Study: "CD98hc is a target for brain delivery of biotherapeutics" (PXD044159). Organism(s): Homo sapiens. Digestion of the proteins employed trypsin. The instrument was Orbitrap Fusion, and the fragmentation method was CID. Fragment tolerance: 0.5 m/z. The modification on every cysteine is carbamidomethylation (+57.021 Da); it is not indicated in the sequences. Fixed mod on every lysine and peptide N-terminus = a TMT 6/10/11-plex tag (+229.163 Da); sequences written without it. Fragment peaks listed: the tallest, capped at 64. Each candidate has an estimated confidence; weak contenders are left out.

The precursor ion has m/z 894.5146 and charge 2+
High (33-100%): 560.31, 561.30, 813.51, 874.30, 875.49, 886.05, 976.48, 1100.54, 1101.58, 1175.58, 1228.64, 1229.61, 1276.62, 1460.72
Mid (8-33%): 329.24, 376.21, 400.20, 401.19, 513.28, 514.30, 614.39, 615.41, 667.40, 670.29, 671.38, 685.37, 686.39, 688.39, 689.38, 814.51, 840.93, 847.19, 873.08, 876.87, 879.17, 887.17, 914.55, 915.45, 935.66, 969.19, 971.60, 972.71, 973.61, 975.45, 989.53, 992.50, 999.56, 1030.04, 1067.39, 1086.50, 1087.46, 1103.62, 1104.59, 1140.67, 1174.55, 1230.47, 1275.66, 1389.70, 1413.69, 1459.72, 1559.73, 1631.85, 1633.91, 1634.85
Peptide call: VALTAQTGEQPSK (high)
Molecular formula: C72[13C]8H136N18[15N]2O25; Theoretical neutral mass: 1787.0195 Da; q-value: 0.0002; From protein: Protein 4.2 (EPB42, P16452); Precursor neutral mass: 1787.015 Da; Order not shown by the fragments: P11-S12
Peak assignments:
y1	376.21
y3	560.31
y4	688.39
y6	874.30
y7	975.45
y8	1103.62
y9	1174.55
y10	1275.66
y12	1459.72
b1	329.24
b2	400.20
b3	513.28
b4	614.39
b5	685.37
b6	813.51
b7	914.55
b8	971.60
b9	1100.54
b10	1228.64
y4-H2O	670.29
y4-NH3	671.38
y8-NH3	1086.50
b5-H2O	667.40
y3 iso1	561.30
b4 iso1	615.41